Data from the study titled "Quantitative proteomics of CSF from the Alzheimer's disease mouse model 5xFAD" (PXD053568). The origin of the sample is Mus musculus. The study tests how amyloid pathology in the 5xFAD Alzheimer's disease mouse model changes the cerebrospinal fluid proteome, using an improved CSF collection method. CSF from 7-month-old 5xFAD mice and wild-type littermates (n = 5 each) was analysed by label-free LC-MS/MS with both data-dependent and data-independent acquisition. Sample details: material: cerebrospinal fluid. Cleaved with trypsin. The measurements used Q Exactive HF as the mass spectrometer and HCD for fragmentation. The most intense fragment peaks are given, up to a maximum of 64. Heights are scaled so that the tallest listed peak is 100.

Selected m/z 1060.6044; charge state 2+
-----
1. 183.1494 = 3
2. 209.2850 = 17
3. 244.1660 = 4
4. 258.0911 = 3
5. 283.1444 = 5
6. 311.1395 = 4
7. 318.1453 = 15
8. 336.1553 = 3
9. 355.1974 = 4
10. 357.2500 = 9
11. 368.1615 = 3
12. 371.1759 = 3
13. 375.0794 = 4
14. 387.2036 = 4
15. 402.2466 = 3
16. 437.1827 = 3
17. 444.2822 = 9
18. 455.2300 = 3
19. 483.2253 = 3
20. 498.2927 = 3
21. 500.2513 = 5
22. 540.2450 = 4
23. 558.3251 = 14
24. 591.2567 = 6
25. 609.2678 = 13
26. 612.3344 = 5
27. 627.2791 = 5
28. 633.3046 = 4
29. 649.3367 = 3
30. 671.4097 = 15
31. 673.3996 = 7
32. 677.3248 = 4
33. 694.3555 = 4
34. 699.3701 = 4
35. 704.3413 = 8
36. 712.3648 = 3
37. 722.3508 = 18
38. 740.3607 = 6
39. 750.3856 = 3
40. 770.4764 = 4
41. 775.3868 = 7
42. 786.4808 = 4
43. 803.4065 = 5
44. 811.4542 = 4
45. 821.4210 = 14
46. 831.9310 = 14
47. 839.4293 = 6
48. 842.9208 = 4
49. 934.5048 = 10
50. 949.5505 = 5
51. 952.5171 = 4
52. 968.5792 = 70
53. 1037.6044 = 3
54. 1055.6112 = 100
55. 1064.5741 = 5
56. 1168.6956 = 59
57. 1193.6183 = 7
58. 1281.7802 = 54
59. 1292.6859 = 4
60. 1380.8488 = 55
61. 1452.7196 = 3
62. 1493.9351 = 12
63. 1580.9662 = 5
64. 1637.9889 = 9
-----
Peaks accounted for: 1055.6112 = y10+; 968.5792 = y9+; 1168.6956 = y11+; 1380.8488 = y13+; 1281.7802 = y12+; 722.3508 = b7-H2O+; 318.1453 = b3-H2O+; 671.4097 = y6+; 558.3251 = y5+; 821.4210 = b8-H2O+; 609.2678 = b6-H2O+; 1493.9351 = y14+; 934.5048 = b9-H2O+; 1637.9889 = y16+; 444.2822 = y4+; 357.2500 = y3+; 740.3607 = b7+; 839.4293 = b8+; 1580.9662 = y15+; 627.2791 = b6+; 612.3344 = internal PTVINS; 283.1444 = internal YF-CO; 952.5171 = b9+; 540.2450 = b5+; 311.1395 = internal YF; 770.4764 = y7+; 712.3648 = a7+; 483.2253 = b4+; 1037.6044 = y10-H2O+; 455.2300 = a4+; 368.1615 = internal YFG; 336.1553 = b3+
Rank 1: ATYFGSIVLLSPTVINSPLK
Probability: 0.99
Precursor mass error: +0.6 ppm
Share of listed intensity explained: 77%
Cleavages seen: 14 of 19
Taxon: Mus musculus
Observed mass: 2119.194 Da